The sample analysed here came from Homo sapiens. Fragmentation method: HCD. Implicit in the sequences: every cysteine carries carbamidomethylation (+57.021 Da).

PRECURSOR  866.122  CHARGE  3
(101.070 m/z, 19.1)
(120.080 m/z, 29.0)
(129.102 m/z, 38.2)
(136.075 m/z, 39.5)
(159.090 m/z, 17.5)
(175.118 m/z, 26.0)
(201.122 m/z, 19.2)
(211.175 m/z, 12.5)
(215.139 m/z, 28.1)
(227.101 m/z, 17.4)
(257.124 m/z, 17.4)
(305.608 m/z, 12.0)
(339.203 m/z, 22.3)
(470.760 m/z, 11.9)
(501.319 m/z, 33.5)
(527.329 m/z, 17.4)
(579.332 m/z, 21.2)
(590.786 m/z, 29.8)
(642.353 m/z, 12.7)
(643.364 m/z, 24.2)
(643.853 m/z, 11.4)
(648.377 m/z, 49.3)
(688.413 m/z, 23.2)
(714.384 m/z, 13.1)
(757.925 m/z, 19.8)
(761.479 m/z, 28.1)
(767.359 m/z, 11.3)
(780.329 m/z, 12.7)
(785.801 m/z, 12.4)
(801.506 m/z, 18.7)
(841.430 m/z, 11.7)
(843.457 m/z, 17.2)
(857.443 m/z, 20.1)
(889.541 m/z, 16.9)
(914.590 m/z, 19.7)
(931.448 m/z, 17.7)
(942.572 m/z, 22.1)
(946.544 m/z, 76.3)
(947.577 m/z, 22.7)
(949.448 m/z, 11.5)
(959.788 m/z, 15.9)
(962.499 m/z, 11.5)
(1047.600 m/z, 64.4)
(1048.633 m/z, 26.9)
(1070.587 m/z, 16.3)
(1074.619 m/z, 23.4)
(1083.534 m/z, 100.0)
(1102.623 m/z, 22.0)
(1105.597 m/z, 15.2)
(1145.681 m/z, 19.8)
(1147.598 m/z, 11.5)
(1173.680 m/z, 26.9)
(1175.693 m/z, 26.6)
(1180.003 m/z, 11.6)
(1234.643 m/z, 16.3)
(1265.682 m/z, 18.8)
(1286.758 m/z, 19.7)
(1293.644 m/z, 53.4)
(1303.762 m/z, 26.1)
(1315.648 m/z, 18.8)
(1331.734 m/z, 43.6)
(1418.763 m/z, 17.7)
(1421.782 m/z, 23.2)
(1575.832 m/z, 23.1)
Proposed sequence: KGLDLN(deam)GGPDDPLQQTGQLFGGLVR
Confidence: very high
Chemical formula: C113H182N32O38 | Share of listed intensity explained: 42% | Bonds covered: 12 of 24 | Protein: Band 3 anion transport protein (SLC4A1, P02730) | Species: Homo sapiens | Residues whose order the peaks leave open: G2-L5, G7-P12, G21-V24
Identified fragments: 101.070 = imm Q, 120.080 = imm F, 175.118 = y1, 339.203 = internal PLQ, 501.319 = y5, 527.329 = b5, 579.332 = y11-H2O++, 590.786 = b12++, 642.353 = b6, 643.364 = y12-H2O++, 643.853 = y12-NH3++, 648.377 = y6, 761.479 = y7, 889.541 = y8, 946.544 = y9, 1047.600 = y10, 1083.534 = y21-NH3++, 1234.643 = y24++, 1293.644 = b13